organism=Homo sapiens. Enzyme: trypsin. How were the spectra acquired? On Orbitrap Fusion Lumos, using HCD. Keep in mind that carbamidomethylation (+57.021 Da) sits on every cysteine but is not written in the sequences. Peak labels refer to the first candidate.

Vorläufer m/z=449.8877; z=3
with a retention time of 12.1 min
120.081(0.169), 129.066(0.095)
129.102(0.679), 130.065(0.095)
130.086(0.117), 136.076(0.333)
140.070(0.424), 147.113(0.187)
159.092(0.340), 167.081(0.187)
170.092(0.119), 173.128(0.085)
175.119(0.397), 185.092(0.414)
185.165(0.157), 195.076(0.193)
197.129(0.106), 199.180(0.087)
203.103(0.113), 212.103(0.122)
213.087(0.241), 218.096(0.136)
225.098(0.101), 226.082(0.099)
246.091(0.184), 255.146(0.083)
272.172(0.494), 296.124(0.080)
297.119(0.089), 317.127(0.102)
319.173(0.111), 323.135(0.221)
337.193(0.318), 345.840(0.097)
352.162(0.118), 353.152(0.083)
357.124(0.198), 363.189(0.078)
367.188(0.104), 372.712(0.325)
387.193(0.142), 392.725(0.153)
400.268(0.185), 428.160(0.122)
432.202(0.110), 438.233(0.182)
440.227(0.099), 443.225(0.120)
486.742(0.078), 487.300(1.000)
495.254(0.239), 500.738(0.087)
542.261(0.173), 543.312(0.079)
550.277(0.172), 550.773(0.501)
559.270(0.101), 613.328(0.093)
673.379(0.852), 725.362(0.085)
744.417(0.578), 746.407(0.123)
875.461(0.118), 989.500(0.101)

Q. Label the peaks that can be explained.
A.
immonium W 159.092
y1 175.119
a2 203.103
b2-H2O 213.087
int. NM-CO 218.096
int. NM 246.091
y2-NH3 255.146
y2 272.172
int. NMA 317.127
y5++ 337.193
y6++ 372.712
y3 400.268
y7++ 438.233
y8-NH3++ 486.742
y4 487.300
y8++ 495.254
y9-H2O++ 550.277
y9-NH3++ 550.773
y5 673.379
y6 744.417
y7 875.461
y8 989.500

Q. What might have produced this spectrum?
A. ETQNMAWSKPR - 0.99

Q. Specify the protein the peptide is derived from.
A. Mitochondrial import inner membrane translocase subunit Tim23 (TIMM23, O14925), residues 102 to 112.

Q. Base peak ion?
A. Assignment for m/z 487.300: y4, i.e. the last 4 residues (SKPR), charge 1+.

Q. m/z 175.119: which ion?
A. m/z 175.119, ion y1, the last residue (R), charge 1+.

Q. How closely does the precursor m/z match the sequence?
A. The mass error is +0.9 ppm, as the calculated m/z is 449.8873.